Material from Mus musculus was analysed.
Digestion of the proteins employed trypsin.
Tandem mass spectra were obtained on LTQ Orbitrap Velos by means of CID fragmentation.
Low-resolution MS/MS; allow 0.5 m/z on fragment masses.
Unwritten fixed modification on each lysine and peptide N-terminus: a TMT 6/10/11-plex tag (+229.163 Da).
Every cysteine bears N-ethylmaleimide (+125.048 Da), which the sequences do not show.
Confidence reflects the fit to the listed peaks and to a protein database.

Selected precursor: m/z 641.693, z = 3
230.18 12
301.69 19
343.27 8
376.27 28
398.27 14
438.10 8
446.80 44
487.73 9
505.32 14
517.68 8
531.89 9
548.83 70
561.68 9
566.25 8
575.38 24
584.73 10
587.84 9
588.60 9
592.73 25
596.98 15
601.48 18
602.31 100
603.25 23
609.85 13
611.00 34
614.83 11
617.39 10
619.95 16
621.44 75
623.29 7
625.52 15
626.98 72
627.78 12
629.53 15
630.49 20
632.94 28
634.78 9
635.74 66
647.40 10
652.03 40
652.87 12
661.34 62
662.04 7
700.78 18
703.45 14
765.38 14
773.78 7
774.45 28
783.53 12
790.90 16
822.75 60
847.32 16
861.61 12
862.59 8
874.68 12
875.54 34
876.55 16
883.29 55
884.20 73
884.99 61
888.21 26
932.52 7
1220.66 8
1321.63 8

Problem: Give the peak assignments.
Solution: 602.31 y(3), 621.44 b(3), 635.74 precursor-H2O+++, 661.34 b(10)++, 446.80 b(5)++, 652.03 y(10)++, 611.00 b(9)++, 376.27 y(1), 774.45 y(5) or b(12)++, 575.38 b(8)++, 603.25 y(3) isotope, 301.69 y(3)++, 790.90 y(12)++, 765.38 b(12)-H2O++, 703.45 y(4), 505.32 y(2), 861.61 y(6), 531.89 b(7)++, 1321.63 b(10), 566.25 b(8)-H2O++, 343.27 b(1), 1220.66 b(9), 862.59 y(6) isotope, 932.52 y(7)

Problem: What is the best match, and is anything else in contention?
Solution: LYDRDVASATPEK (prob. 0.99)

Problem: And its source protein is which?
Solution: Polymerase delta-interacting protein 2 (Poldip2, Q91VA6), residues 102 to 114.

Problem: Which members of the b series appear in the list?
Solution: b1, b3, b5, b7, b8, b9 and b10.

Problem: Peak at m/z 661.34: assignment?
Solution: m/z 661.34 = b(10)++; the first 10 residues (LYDRDVASAT), charge 2+.

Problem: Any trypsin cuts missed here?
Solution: 1, on the C-terminal side of R4.